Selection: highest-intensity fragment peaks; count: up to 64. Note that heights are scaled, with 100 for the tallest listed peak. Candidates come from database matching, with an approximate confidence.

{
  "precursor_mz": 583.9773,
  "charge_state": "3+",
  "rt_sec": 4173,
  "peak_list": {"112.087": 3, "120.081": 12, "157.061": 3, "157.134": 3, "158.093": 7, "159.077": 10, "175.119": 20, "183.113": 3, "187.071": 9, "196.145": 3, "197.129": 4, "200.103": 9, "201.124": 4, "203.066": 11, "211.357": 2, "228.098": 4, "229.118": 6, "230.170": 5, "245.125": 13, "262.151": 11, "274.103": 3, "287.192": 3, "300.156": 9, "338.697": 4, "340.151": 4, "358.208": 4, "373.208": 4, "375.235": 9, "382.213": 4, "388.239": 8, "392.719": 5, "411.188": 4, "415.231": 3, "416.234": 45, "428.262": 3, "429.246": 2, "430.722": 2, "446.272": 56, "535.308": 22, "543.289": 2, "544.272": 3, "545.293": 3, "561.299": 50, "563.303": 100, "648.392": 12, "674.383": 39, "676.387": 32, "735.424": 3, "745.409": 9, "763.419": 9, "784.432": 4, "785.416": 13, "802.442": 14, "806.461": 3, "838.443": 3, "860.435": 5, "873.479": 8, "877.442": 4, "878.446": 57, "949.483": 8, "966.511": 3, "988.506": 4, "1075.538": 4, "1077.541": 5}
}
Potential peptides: {"(+229.16)-ADFLQQAETARDR": 0.85}
Modifications: a TMT 6/10/11-plex tag on the N-terminus | Chemical formula: C71[13C]4H121N22[15N]O25 | Monoisotopic mass: 1748.9009 Da | Precursor mass error: +5.3 ppm | Explained intensity: 37% | Measured neutral mass: 1748.910 Da | Order not shown by the fragments: A1-D2, Q5-D12
Peaks accounted for: 175.119: y1, 416.234: b2, 563.303: b3, 676.387: b4, 158.093: y1-NH3, 545.293: b3-H2O, 388.239: a2, 535.308: a3, 648.392: a4, 112.087: R-NH3 immonium, 120.081: F immonium, 230.170: intact tag
Probable second peptide in the scan: (+229.16)-GEFLSDAQLDALSR, 3+, precursor 584.31. Ions: 262.151: y2, 375.235: y3, 446.272: y4, 561.299: y5, 674.383: y6, 763.419: b5, 802.442: y7, 873.479: y8, 878.446: b6, 949.483: b7, 988.506: y9, 1075.538: y10, 1077.541: b8

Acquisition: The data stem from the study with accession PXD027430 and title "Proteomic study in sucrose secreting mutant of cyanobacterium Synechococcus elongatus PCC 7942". Sample origin: Synechococcus elongatus PCC 7942 = FACHB-805. Sample details: strain: PCC 7942. Protein cleavage by trypsin. The experiment used Q Exactive HF as its mass spectrometer.